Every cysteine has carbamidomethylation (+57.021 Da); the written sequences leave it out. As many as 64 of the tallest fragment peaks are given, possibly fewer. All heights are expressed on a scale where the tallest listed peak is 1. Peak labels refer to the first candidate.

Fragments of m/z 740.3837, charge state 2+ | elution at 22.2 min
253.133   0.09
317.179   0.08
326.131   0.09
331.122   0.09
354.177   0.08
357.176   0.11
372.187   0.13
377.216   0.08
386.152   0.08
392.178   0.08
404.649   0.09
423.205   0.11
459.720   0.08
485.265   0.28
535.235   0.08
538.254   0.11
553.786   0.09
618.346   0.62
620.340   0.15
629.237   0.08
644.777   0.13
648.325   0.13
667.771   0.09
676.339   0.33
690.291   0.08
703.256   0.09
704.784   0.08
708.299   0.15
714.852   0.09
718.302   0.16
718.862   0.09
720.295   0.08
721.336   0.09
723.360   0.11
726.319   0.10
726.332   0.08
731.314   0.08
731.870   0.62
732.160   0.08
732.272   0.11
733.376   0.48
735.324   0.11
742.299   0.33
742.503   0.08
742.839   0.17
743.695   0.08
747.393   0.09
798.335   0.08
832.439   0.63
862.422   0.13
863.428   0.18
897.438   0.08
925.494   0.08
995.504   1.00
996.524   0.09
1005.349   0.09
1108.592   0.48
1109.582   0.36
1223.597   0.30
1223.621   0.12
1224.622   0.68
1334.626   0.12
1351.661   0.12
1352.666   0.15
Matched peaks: 377.22 (y3) | 618.35 (y5) | 733.38 (y6) | 832.44 (y7) | 995.50 (y8) | 1108.59 (y9) | 1223.62 (y10) | 1351.66 (y11) | 676.34 (y11++) | 372.19 (b3) | 485.27 (b4) | 648.33 (b5) | 747.39 (b6) | 862.42 (b7) | 1334.63 (y11-NH3) | 354.18 (b3-H2O) | 423.21 (b7-NH3++) | 731.87 (p-NH3++) | 357.18 (internal QDL) | 392.18 (internal DLY) | 1352.67 (y11 isotope)
Potential peptides: {"KQDLYVDQLTTR": "99%"}
Molecular formula: C64H106N18O22; Mass error: -13.5 ppm; Cleavages seen: 8 of 11; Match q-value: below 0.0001; Measured neutral mass: 1478.753 Da; Stretches of unproven order: Q8-L9, T10-R12

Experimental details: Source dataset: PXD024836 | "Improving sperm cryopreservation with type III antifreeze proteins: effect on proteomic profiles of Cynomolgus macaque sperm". The sample: organism: Macaca fascicularis; material: sperm. Protease: trypsin. Instrument of acquisition: timsTOF Pro.